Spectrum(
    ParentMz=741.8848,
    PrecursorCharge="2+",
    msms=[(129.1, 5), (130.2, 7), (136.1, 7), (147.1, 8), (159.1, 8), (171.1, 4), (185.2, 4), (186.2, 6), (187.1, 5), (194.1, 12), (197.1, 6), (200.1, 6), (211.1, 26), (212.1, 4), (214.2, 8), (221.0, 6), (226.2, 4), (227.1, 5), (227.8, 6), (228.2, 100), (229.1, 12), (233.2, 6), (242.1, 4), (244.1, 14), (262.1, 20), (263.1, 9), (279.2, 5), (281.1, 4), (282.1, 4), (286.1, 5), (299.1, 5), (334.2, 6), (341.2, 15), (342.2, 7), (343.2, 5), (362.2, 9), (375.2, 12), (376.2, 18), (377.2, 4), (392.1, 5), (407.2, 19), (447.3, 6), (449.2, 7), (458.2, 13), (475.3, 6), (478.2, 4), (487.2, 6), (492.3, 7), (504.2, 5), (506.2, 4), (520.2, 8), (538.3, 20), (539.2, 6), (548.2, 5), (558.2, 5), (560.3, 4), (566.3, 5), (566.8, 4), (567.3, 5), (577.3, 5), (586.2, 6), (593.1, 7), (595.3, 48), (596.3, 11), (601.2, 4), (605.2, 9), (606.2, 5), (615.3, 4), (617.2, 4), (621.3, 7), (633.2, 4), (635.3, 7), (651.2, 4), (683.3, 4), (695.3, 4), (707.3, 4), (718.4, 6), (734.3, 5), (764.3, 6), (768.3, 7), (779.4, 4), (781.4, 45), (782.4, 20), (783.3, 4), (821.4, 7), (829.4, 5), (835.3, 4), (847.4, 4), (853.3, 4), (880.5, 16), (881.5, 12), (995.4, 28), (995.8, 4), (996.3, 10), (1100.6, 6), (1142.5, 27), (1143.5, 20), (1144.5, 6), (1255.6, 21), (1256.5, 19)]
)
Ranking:
1. VQIFDVWGYIDK (prob. 99%)
PTMs: none | Calculated monoisotopic mass: 1481.7555 Da | Precursor mass error: -0.3 ppm | Explained intensity: 53% | Cleavages seen: 10 of 11 | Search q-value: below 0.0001 | Neutral mass: 1481.755 Da
Annotated peaks:
  147.1 y1 +K
  262.1 y2 +D
  375.2 y3 +I
  538.3 y4 +Y
  595.3 y5 +G
  781.4 y6 +W
  880.5 y7 +V
  995.4 y8 +D
  1142.5 y9 +F
  1255.6 y10 +I
  228.2 b2 +VQ
  341.2 b3 +I
  129.1 y1-H2O
  244.1 y2-H2O
  577.3 y5-H2O
  764.3 y6-NH3
  211.1 b2-NH3
  586.2 b5-NH3
  200.1 a2
  136.1 immonium Y
  159.1 immonium W
  539.2 y4 iso1
  596.3 y5 iso1
  782.4 y6 iso1
  1143.5 y9 iso1
  1256.5 y10 iso1

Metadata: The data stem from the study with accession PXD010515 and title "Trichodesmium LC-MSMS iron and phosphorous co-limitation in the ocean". The sample was taken from Trichodesmium erythraeum IMS101. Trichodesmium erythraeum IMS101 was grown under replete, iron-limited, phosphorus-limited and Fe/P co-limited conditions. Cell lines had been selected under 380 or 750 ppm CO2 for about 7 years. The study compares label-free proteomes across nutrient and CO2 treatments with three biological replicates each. Recorded for this sample: strain: IMS101. Peptides were generated by digestion with trypsin. Tandem mass spectra were obtained on Orbitrap Fusion. Expect fragment mass errors of up to 0.5 m/z.